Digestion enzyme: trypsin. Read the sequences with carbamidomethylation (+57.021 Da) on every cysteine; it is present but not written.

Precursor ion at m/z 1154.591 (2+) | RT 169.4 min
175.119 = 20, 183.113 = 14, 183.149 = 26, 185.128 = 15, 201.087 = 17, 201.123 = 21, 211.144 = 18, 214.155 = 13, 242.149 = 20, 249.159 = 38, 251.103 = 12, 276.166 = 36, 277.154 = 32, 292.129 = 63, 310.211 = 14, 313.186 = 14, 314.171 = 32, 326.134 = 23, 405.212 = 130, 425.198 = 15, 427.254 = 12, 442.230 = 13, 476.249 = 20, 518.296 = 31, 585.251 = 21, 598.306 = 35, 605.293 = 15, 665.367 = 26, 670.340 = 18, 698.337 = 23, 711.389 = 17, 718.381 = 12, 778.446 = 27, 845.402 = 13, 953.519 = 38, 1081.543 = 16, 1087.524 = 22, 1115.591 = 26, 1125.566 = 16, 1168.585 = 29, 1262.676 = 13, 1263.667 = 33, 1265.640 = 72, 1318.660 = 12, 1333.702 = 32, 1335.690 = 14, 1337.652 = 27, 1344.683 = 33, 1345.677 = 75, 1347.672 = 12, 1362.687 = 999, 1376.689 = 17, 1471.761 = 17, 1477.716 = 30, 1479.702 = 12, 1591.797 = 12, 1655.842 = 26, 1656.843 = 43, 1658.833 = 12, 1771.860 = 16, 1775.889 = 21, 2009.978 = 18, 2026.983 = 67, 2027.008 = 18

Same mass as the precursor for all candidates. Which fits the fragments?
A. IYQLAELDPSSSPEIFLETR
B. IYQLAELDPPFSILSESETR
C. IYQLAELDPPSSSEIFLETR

Answer: C
Count the b and y ions that match: 11 for A, 10 for B and 13 for C.

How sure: 99%
Matched peaks: 1362.687 y12; 405.212 b3; 1345.677 y12-NH3; 1265.640 y11; 292.129 internal YQ; 249.159 a2; 276.166 y2; 1344.683 y12-H2O; 314.171 internal LAE; 277.154 b2; 518.296 b4; 1477.716 y13; 1168.585 y10; 778.446 y6; 665.367 y5; 585.251 internal PPSSSE; 175.119 y1; 242.149 internal QL; 476.249 internal YQLA; 201.087 internal AE; 1081.543 y9; 185.128 internal LA; 313.186 internal QLA; 442.230 internal QLAE; 214.155 internal QL-CO; 718.381 b6; 427.254 internal LAEL